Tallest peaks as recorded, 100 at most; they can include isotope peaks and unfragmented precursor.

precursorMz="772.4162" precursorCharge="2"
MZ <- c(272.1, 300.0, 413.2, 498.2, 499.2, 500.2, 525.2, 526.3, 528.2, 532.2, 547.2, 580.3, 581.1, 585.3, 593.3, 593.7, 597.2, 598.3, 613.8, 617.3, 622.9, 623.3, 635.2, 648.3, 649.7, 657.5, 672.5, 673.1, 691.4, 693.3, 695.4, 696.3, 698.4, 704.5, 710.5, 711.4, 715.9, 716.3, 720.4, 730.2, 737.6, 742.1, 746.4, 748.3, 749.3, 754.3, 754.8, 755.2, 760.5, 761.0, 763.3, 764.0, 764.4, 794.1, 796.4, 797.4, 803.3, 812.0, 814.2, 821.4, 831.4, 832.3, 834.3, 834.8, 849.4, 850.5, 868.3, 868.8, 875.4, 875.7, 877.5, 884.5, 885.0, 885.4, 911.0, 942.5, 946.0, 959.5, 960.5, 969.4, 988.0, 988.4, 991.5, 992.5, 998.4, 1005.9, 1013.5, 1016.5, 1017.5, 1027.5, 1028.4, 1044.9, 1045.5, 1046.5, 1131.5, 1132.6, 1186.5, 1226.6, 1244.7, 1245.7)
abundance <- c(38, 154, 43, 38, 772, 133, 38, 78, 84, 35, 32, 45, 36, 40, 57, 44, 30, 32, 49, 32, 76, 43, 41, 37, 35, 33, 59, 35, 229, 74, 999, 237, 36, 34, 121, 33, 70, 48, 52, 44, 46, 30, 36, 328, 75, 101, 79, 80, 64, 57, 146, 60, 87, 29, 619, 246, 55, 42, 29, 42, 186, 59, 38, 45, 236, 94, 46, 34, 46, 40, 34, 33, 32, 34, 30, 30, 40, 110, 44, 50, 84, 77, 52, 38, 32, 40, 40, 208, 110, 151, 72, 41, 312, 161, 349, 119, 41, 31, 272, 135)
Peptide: IWLDGYTPVPNLR
Confidence in the match: very high
Mass error: -1.0 ppm
Explained intensity: 67%
Backbone bonds with an ion: 8 of 12
Cleavage: one end was not made by the enzyme
Order not shown by the fragments: I1-W2, P10-R13
Annotation: 272.1: a2 | 300.0: b2 | 413.2: b3 | 499.2: y4 | 500.2: y4 iso1 | 528.2: b4 | 580.3: y5-18 | 585.3: b5 | 598.3: y5 | 695.4: y6 | 696.3: y6 iso1 | 720.4: a6 | 730.2: b6-18 | 748.3: b6 | 749.3: b6 iso1 | 763.3: precursor-18^2 | 796.4: y7 | 797.4: y7 iso1 | 821.4: a7 | 831.4: b7-18 | 832.3: b7-18 iso1 | 849.4: b7 | 850.5: b7 iso1 | 959.5: y8 | 960.5: y8 iso1 | 1016.5: y9 | 1017.5: y9 iso1 | 1027.5: b9-18 | 1028.4: b9-18 iso1 | 1045.5: b9 | 1046.5: b9 iso1 | 1131.5: y10 | 1132.6: y10 iso1 | 1244.7: y11 | 1245.7: y11 iso1

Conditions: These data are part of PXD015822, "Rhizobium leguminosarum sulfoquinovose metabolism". Sample source (organism): Rhizobium cf. leguminosarum. Digestion: trypsin. Peptides were fragmented with CID and the spectra were recorded on LTQ Orbitrap Elite. The fragment scans are low resolution (about ±0.5 m/z).